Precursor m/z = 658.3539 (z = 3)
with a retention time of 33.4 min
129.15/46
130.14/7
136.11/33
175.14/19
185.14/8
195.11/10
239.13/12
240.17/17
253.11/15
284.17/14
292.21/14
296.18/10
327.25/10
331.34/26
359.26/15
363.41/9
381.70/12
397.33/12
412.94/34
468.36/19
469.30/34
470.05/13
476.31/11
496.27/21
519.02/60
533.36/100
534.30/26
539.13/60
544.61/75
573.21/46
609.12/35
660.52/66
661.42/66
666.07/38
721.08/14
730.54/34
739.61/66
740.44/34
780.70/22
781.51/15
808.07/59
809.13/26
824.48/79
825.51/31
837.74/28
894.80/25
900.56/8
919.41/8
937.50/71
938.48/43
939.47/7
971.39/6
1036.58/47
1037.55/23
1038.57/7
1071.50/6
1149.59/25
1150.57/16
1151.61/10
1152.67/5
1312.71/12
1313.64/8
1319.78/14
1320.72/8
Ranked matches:
- GSITHGTPADVLYKGTISR: 99%
Modifications: none; Elemental formula: C86H141N25O28; Monoisotopic mass: 1972.0378 Da; Matched intensity: 62%; Backbone bonds with an ion: 9 of 18; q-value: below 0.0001; Source protein: Nuclear receptor corepressor 2 (Ncor2, Q9WU42); Taxon: Mus musculus; Measured neutral mass: 1972.040 Da
Assignments: 533.36 y5+ | 824.48 y7+ | 937.50 b10+ or y8+ | 739.61 y14++ | 661.42 y6+ | 660.52 y12++ | 519.02 y9++ or b11++ | 539.13 y15+++ | 808.07 y15++ | 1036.58 y9+ | 469.30 b10++ | 412.94 y7++ | 136.11 imm Y | 825.51 y7+ iso1 | 331.34 y6++ | 534.30 y5+ iso1 | 1149.59 b12+ | 1037.55 y9+ iso1 | 496.27 b5+ | 175.14 y1+ | 468.36 a5+ or y13-H2O+++ | 240.17 b3-H2O+ | 1150.57 b12+ iso1 | 359.26 b4+ | 721.08 b14++ | 1319.78 y12+ | 1312.71 b13+ | 476.31 y4+ | 919.41 b10-H2O+ | 1313.64 b13+ iso1 | 1320.72 y12+ iso1

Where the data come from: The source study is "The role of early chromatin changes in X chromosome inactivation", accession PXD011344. Taxon: Mus musculus. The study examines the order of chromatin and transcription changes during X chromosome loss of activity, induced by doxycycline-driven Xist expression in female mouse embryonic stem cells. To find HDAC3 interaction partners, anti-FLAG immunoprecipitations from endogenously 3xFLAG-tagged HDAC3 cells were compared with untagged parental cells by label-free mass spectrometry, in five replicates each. Conditions of this sample: strain: TX1072 female embryonic stem cell line or derived clone; material: embryonic stem cell nuclear extract; extract: anti-FLAG immunoprecipitation, on-bead digest. Protein cleavage by trypsin. Fragmentation: HCD; instrument: Orbitrap Fusion. Fragment m/z values are accurate only to about 0.5.